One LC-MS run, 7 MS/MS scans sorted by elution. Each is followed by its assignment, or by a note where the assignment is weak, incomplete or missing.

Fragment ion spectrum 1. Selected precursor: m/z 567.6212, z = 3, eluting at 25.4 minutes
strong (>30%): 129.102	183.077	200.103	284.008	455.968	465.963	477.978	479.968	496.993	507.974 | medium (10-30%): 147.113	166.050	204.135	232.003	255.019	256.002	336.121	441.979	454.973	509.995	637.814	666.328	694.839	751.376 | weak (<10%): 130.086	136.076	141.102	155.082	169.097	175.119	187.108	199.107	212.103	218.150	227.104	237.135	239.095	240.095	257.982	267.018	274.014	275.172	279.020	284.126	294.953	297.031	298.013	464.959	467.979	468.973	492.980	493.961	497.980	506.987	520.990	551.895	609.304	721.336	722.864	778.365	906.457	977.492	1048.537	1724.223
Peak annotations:
m/z 147.113: y1 +K
m/z 218.150: y2 +A
m/z 721.336: y7
m/z 906.457: y8 +K[+57.0215]
m/z 977.492: y9 +A
m/z 1048.537: y10 +A
m/z 637.814: y12²⁺ +PE
m/z 666.328: y13²⁺ +G
m/z 694.839: y14²⁺ +G
m/z 751.376: y15²⁺ +L
m/z 200.103: b2 +AQ
m/z 129.102: y1-H2O
m/z 130.086: y1-NH3
m/z 187.108: y4-NH3²⁺
m/z 183.077: b2-NH3
m/z 778.365: b9-NH3
m/z 212.103: internal GGP
m/z 284.126: internal GPE
Candidates, best first: {"AQLGGPEAAK[+57.0215]SDETAAK": "tentative", "AQLGGPEAAKSD[+57.0215]ETAAK": "doubtful", "AQLGGPEAAKSDE[+57.0215]TAAK": "doubtful"}
Localization is not certain.

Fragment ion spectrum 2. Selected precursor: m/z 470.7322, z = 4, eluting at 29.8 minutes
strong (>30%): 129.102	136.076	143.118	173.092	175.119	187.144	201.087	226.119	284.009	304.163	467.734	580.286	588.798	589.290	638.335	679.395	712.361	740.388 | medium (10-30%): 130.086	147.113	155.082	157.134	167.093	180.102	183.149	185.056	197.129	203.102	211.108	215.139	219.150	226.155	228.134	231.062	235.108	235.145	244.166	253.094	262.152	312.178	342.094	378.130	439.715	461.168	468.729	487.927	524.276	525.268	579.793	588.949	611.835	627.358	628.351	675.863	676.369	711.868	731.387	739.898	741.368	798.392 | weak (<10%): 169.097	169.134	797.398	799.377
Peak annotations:
m/z 175.119: y1 +R
m/z 304.163: y2 +E
m/z 740.388: y6
m/z 467.734: y7²⁺ +H[+57.0215]
m/z 524.276: y8²⁺ +I
m/z 588.798: y9²⁺ +E
m/z 638.335: y10²⁺ +V
m/z 711.868: y11²⁺ +F
m/z 228.134: b2 +VQ
m/z 579.793: y9-H2O²⁺
m/z 580.286: y9-NH3²⁺
m/z 211.108: b2-NH3
m/z 378.130: internal DDF
Candidates, best first: {"VQDDFVEIH[+57.0215]GKHNER": "tentative", "VQDDFVEIHGKH[+57.0215]NER": "doubtful", "VQDDFVEIHGK[+57.0215]HNER": "doubtful"}
Localization is not certain.

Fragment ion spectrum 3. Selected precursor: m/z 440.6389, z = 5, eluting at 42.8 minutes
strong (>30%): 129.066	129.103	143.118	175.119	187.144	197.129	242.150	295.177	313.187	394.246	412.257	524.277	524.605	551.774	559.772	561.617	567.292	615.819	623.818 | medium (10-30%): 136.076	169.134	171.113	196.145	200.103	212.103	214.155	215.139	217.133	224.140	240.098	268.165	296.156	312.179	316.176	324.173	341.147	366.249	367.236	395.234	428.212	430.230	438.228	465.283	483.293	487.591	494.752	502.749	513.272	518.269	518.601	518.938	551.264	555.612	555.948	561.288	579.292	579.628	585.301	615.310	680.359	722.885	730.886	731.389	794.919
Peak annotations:
m/z 175.119: y1 +R
m/z 324.173: y4²⁺ +RYH[+15.9949]
m/z 438.228: y6²⁺ +LD
m/z 502.749: y7²⁺ +E
m/z 559.772: y8²⁺ +N
m/z 623.818: y9²⁺ +K
m/z 680.359: y10²⁺ +L
m/z 730.886: y11²⁺ +T
m/z 487.591: y11³⁺
m/z 794.919: y12²⁺ +Q
m/z 242.150: b2 +QL
m/z 313.187: b3 +A
m/z 412.257: b4 +V
m/z 483.293: b5 +A
m/z 615.310: y9-NH3²⁺
m/z 224.140: b2-H2O
m/z 295.177: b3-H2O
m/z 394.246: b4-H2O
m/z 465.283: b5-H2O
m/z 214.155: a2
m/z 143.118: internal AV-CO
m/z 171.113: internal AV
m/z 187.144: internal TL-CO
m/z 197.129: internal TL-H2O
m/z 200.103: internal AQ
m/z 215.139: internal TL
m/z 136.076: imm Y
m/z 731.389: y11²⁺ isotope
Candidates, best first: {"QLAVAQQTLKNELDRYH[+15.9949]R": "doubtful"}

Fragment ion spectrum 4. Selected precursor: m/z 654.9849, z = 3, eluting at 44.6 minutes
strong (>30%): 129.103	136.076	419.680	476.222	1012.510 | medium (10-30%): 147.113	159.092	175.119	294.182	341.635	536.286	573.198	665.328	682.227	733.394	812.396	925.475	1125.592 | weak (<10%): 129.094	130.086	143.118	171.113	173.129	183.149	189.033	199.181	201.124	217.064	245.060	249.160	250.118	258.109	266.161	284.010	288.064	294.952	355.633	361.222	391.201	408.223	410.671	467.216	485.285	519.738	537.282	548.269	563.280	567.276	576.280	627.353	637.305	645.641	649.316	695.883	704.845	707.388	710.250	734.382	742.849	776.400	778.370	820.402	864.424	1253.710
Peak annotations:
m/z 147.113: y1 +K
m/z 294.182: y2 +F
m/z 408.223: y3 +N
m/z 536.286: y5 +GA
m/z 665.328: y6 +E
m/z 812.396: y7 +F
m/z 925.475: y8 +L
m/z 1012.510: y9 +S
m/z 1125.592: y10 +I
m/z 627.353: y11²⁺ +K
m/z 695.883: y12²⁺ +H
m/z 245.060: b2 +M[+15.9949]D[-18.0106]
m/z 573.198: b5 +AQE
m/z 710.250: b6 +H
m/z 355.633: b6²⁺
m/z 419.680: b7²⁺ +K
m/z 476.222: b8²⁺ +I
m/z 519.738: b9²⁺ +S
m/z 576.280: b10²⁺ +L
m/z 742.849: b13²⁺ +FEG
m/z 778.370: b14²⁺ +A
m/z 129.103: y1-H2O
m/z 130.086: y1-NH3
m/z 391.201: y3-NH3
m/z 410.671: b7-H2O²⁺
m/z 467.216: b8-H2O²⁺
m/z 567.276: b10-H2O²⁺
m/z 217.064: a2
m/z 649.316: prec-NH3³⁺
m/z 173.129: internal IS-CO
m/z 201.124: internal IS
m/z 258.109: internal QE
m/z 266.161: internal HK
Candidates, best first: {"M[+15.9949]D[-18.0106]AQEHKISLFEGANFK": "leaning", "M[+15.9949]DAQE[-18.0106]HKISLFEGANFK": "doubtful"}
Localization is not certain.
Organism: Homo sapiens

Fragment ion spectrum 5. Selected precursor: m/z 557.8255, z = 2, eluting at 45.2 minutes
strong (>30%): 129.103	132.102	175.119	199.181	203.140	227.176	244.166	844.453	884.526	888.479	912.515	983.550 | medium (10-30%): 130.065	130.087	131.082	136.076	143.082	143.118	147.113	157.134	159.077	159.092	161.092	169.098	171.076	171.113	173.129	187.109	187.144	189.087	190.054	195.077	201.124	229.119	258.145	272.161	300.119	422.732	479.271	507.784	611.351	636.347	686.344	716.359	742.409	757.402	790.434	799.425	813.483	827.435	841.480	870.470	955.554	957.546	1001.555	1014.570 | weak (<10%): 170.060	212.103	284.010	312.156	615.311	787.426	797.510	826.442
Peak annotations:
m/z 132.102: y1 +L
m/z 203.140: y2 +A
m/z 787.426: y7
m/z 888.479: y8 +T
m/z 1001.555: y9 +L
m/z 227.176: b2 +LL
m/z 742.409: b6
m/z 841.480: b7 +V
m/z 912.515: b8 +A
m/z 983.550: b9 +A
m/z 870.470: y8-H2O
m/z 199.181: a2
m/z 813.483: a7
m/z 884.526: a8
m/z 955.554: a9
Candidates, best first: {"LLTEREVAAL": "confident"}
Error: -2.6 ppm; Share of listed intensity explained: 37%; Organism: Homo sapiens; Termini: one end was not made by the enzyme

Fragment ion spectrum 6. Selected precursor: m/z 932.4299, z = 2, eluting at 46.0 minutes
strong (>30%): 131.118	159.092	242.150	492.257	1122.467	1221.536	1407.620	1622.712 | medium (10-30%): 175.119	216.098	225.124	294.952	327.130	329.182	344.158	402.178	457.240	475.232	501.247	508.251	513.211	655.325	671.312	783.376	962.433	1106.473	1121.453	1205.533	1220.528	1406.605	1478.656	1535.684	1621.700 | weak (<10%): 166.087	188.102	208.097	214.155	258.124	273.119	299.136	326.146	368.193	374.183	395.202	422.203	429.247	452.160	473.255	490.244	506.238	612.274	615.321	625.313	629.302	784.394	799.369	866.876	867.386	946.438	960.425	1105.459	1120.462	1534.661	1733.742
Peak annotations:
m/z 175.119: y1 +R
m/z 395.202: y3 +GY
m/z 508.251: y4 +P[+15.9949]
m/z 671.312: y5 +Y
m/z 799.369: y6 +Q
m/z 962.433: y7 +Y
m/z 1122.467: y8 +C[+57.0215]
m/z 1221.536: y9 +V
m/z 1407.620: y10 +W
m/z 1478.656: y11 +A
m/z 1535.684: y12 +G
m/z 1622.712: y13 +S
m/z 242.150: b2 +IQ
m/z 329.182: b3 +S
m/z 457.240: b5 +GA
m/z 490.244: y4-H2O
m/z 1105.459: y8-NH3
m/z 1733.742: y14-NH3
m/z 866.876: y14-H2O²⁺
m/z 867.386: y14-NH3²⁺
m/z 225.124: b2-NH3
m/z 368.193: b4-H2O
m/z 625.313: b6-H2O
m/z 214.155: a2
m/z 429.247: a5
m/z 188.102: internal QS-CO
m/z 216.098: internal QS
m/z 258.124: internal AW
m/z 273.119: internal QSG
m/z 344.158: internal QSGA
m/z 402.178: internal SGAW
m/z 452.160: internal C[+57.0215]YQ
m/z 159.092: imm W
Candidates, best first: {"IQSGAWVC[+57.0215]YQYP[+15.9949]GYR": "tentative"}

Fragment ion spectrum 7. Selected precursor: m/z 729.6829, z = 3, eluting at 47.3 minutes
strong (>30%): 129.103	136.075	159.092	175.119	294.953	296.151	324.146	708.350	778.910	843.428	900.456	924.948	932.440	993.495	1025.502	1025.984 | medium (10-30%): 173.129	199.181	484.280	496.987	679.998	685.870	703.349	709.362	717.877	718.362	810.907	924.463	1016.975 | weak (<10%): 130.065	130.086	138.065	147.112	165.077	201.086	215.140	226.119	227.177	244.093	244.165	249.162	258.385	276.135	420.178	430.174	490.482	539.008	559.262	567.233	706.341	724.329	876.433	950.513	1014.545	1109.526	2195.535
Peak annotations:
m/z 175.119: y1 +R
m/z 717.877: y12²⁺
m/z 810.907: y13²⁺ +W
m/z 932.440: y15²⁺ +NE
m/z 1025.502: y16²⁺ +W
m/z 324.146: b2 +HW
m/z 567.233: b4 +NE
m/z 685.870: y12-CH4SO²⁺
m/z 709.362: y12-NH3²⁺
m/z 778.910: y13-CH4SO²⁺
m/z 900.456: y15-CH4SO²⁺
m/z 993.495: y16-CH4SO²⁺
m/z 1016.975: y16-NH3²⁺
m/z 420.178: b3-H2O
m/z 296.151: a2
m/z 708.350: prec-CH4SO³⁺
m/z 276.135: internal GAF
m/z 430.174: internal WNE
m/z 159.092: imm W
Candidates, best first: {"HWNEWGAFQPQM[+15.9949]QSLRR": "doubtful", "HWNEWGAFQP[+15.9949]QMQSLRR": "doubtful"}
Localization is not certain.

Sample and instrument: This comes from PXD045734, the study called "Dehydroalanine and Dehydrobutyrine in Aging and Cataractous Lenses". Sample organism: Homo sapiens. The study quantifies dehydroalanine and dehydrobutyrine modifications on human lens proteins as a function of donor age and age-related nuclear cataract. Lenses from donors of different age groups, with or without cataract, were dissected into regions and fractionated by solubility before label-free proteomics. Sample conditions: material: lens fiber cells; extract: urea-insoluble fraction; lens region: cortex. Cleavage enzyme: trypsin. Precursors were fragmented using HCD; instrument: Q Exactive.